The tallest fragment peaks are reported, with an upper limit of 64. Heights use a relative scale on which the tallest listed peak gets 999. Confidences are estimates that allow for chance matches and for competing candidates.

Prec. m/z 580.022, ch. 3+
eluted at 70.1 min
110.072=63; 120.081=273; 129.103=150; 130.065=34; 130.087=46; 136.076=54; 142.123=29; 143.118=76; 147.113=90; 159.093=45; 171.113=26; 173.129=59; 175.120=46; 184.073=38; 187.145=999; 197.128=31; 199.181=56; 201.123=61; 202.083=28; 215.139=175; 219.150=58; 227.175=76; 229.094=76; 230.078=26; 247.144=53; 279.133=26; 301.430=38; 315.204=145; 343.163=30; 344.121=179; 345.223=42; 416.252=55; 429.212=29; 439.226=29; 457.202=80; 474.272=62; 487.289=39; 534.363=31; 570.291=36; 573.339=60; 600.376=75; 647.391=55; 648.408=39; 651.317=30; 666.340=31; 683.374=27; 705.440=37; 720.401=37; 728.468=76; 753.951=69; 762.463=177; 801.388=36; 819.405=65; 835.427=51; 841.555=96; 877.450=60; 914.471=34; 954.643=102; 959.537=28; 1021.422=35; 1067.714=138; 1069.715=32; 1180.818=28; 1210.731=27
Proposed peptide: TINNDILLIKLATPAK [confident, 99%]
Calculated mass: 1737.0400 Da
Intensity explained: 64%
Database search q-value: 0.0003
Precursor neutral mass: 1737.044 Da
Specificity: one end was not made by the enzyme
Order taken from the database: T1-I2, N4-D5, P14-A15
Ion assignments: 147.113 (y1); 315.204 (y3); 416.252 (y4); 487.289 (y5); 600.376 (y6); 728.468 (y7); 841.555 (y8); 954.643 (y9); 1067.714 (y10); 534.363 (y10²⁺); 1180.818 (y11); 705.440 (y13²⁺); 762.463 (y14²⁺); 215.139 (b2); 129.103 (y1-H2O); 130.087 (y1-NH3); 201.123 (y2-NH3); 753.951 (y14-NH3²⁺); 197.128 (b2-H2O); 187.145 (a2); 199.181 (IL-CO internal); 202.083 (ND-CO internal); 227.175 (IL internal); 229.094 (NN internal); 230.078 (ND internal); 343.163 (NDI internal); 344.121 (NND internal); 457.202 (INND internal)

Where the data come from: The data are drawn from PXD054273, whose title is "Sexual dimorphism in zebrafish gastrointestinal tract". The analysed material came from Danio rerio. Experimental condition: material: gastrointestinal tract. Proteolytic enzyme: trypsin. The spectra come from Q Exactive HF, and fragmentation was by HCD.